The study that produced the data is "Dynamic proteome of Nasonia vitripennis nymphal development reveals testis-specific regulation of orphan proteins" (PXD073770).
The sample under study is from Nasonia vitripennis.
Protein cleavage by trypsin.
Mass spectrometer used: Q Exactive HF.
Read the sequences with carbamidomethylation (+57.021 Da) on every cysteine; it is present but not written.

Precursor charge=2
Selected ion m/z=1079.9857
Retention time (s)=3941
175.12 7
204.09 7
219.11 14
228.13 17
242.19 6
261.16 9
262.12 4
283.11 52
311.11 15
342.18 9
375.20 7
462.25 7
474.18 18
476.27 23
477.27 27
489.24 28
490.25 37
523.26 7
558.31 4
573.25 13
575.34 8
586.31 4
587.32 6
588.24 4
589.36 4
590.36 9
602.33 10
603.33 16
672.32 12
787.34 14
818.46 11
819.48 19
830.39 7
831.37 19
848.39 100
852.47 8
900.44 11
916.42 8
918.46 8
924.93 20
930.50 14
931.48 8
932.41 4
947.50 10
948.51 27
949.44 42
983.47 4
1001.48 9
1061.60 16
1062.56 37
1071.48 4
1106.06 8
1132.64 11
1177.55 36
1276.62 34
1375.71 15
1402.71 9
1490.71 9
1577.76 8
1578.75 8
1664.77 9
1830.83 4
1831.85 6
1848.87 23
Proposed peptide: M[Oxidation]YPSSSDVVDLTPNNFDNK
Probability correct: 99%
Also possible: none close
PTMs: oxidation on M1; Explained intensity: 47%; Cleavages seen: 11 of 18; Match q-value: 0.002; From protein: Protein disulfide-isomerase A6 homolog (100113567, A0A7M7LJ81); Location: 21-39; Taxon: Nasonia vitripennis; Termini: one end was not made by the enzyme
Marked peaks: y2 261.16; y4 523.26; y7 848.39; y8 949.44; y10 1177.55; y11 1276.62; y12 1375.71; y13 1490.71; y14 1577.76; y15 1664.77; y17 1848.87; y17^2+ 924.93; b2 311.11; y7-H2O 830.39; y7-NH3 831.37; y8-NH3 932.41; y17-H2O 1830.83; y17-NH3 1831.85; y17-NH3^2+ 916.42; a2 283.11; precursor-NH3^2+ 1071.48; internal NF 262.12; internal PSSSD 474.18; internal PNNFD 588.24